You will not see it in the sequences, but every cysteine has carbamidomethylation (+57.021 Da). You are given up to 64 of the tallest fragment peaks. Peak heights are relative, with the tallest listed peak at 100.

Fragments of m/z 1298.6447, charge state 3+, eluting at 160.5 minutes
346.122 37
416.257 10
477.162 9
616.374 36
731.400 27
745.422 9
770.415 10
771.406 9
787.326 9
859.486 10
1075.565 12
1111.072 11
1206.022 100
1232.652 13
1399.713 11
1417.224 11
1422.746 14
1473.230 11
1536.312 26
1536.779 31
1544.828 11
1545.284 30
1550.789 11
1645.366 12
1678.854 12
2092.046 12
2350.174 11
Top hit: SEEMQTVQQEQLLQ(+0.98)ETQALQQSFLSEKDSLLQR [55%] / SEEMQTVQQEQ(+0.98)LLQETQALQQSFLSEKDSLLQR [10%] / SEEMQTVQQEQLLQETQ(+0.98)ALQQSFLSEKDSLLQR [10%]
These differ only in where the modification sits.
Neutral mass: 3892.912 Da
Assigned peaks (first sequence): 346.122 [b(3)], 416.257 [y(3)], 477.162 [b(4)], 616.374 [y(5)], 731.400 [y(6)], 787.326 [b(7)-H2O], 859.486 [y(7)], 1075.565 [y(9)], 1111.072 [y(19) 2+], 1417.224 [y(24) 2+], 1422.746 [y(12)], 1536.779 [y(26)-NH3 2+], 1545.284 [y(26) 2+], 1550.789 [y(13)], 1678.854 [y(14)], 2350.174 [y(20)]

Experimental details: Organisms in this study: Macaca mulatta and Rattus norvegicus. Sample details: material: dorsolateral prefrontal cortex; time: 28.6 years of age; age group: aged; extract: heat-stable fraction, total lysate (unenriched). Proteins were proteolysed with trypsin. Data acquired on Q Exactive.